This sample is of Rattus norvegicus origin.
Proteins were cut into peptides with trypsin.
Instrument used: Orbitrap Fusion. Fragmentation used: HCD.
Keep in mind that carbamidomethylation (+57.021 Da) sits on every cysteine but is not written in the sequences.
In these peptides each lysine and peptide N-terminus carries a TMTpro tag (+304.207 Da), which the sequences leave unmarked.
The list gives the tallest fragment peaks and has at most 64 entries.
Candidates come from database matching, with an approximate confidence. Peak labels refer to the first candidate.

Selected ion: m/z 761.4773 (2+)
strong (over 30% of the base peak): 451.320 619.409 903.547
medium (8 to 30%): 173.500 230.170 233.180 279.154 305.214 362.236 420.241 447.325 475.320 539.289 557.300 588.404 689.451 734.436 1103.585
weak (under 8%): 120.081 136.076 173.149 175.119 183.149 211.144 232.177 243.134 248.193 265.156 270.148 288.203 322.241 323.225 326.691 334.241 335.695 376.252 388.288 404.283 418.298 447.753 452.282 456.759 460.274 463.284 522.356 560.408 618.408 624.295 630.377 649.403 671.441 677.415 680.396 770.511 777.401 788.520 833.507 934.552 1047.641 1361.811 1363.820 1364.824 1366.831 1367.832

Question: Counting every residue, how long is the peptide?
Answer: 9 residues.

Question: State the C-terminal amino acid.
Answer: Lysine (K)

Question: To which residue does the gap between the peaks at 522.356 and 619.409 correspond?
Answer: Gap 97.053: proline (P), residue mass 97.053.

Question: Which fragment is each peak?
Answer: 451.320 = y1 +K, 522.356 = y2 +A, 619.409 = y3 +P, 734.436 = y4 +D, 833.507 = y5 +V, 934.552 = y6 +T, 1047.641 = y7 +L, 362.236 = b1 +G, 475.320 = b2 +L, 588.404 = b3 +L, 689.451 = b4 +T, 788.520 = b5 +V, 903.547 = b6 +D, 671.441 = b4-H2O, 770.511 = b5-H2O, 334.241 = a1, 447.325 = a2, 560.408 = a3, 305.214 = whole tag

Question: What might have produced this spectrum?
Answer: GLLTVDPAK
How sure: secure

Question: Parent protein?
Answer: Ribosomal protein S6 kinase (Rps6ka4, D3ZSB7), residues 653 to 661.

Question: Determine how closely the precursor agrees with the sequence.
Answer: Since the calculated m/z is 761.4784, the error works out to -1.5 ppm.

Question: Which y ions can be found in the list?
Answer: y1, y2, y3, y4, y5, y6 and y7.